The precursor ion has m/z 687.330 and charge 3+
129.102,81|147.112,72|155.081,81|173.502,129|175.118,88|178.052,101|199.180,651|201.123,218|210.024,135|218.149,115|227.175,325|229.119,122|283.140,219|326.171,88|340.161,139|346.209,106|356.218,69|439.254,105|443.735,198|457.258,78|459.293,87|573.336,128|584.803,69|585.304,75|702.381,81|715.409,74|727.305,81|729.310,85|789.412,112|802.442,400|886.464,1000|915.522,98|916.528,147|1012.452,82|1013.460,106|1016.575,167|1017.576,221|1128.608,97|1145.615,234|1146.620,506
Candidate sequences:
#1 TTC[Carbamidomethyl]SSGGALGPGQPSEGLLDR, probability 90%
PTMs: carbamidomethylation on C3
Monoisotopic mass: 2058.9640 Da
Matched intensity: 30%
Bonds covered: 6 of 20
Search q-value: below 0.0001
Protein match: CKLF-like MARVEL transmembrane domain-containing protein 7 (Cmtm7, Q9ESD6)
Protein positions: 10-30
Protein's organism: Mus musculus
Observed mass: 2058.968 Da
Labelled peaks: 175.118: y1+, 283.140: internal PGQ, 340.161: internal GPGQ, 443.735: y8++, 573.336: y5+, 584.803: y11++, 585.304: y11++ isotope, 702.381: y6+, 789.412: y7+, 886.464: y8+
Likely interfering peptide: IIETLSQQLQAK/2 at m/z 686.40, with 147.112: y1+, 218.149: y2+, 227.175: b2+, 346.209: y3+, 356.218: b3+, 459.293: y4+, 715.409: y6+, 802.442: y7+, 915.522: y8+, 1016.575: y9+, 1145.615: y10+

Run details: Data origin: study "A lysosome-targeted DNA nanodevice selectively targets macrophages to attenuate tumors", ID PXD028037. The origin of the sample is Mus musculus. The study asks why tumor-associated macrophages cross-present antigens poorly, linking this to hyperactive lysosomal cysteine protease activity, and tests a lysosome-targeted DNA nanodevice (E64-DNA) that inhibits these proteases in mouse tumor models. Proteomics compared whole-cell lysates of M1 and M2 bone marrow-derived macrophages and sorted M1-like and M2-like tumor-associated macrophages. The digesting enzyme was trypsin. Mass spectrometer: Orbitrap Fusion Lumos. Fragmentation method: HCD.